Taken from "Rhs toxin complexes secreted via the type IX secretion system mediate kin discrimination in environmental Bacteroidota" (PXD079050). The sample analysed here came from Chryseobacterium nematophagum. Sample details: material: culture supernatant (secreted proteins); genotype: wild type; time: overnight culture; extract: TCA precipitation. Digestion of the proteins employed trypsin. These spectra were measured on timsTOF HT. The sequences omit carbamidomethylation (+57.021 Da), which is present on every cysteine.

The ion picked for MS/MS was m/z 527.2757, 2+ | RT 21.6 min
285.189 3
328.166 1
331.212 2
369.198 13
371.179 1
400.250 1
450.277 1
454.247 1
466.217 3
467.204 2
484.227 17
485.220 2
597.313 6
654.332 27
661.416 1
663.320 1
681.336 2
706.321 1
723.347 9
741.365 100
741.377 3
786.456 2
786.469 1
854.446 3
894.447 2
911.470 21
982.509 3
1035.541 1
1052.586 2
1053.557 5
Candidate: AAGISGLN(deam)GHR
Chance of being right: 99%
Modifications: deamidation on N8 | Calculated mass: 1052.5363 Da | Precursor error: +0.5 ppm | Bond coverage: 8 of 10 | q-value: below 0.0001 | Protein: Phosphoserine aminotransferase (serC, A0A3M7LCU4) | Residues: 315-325 | Taxon: Chryseobacterium nematophagum | Precursor neutral mass: 1052.537 Da | Residues the ladder does not order: G9-R11
Identified fragments: y3 369.198, y4 484.227, y5 597.313, y6 654.332, y7 741.365, y8 854.446, y9 911.470, y10 982.509, y4-H2O 466.217, y4-NH3 467.204, y7-H2O 723.347, y9-NH3 894.447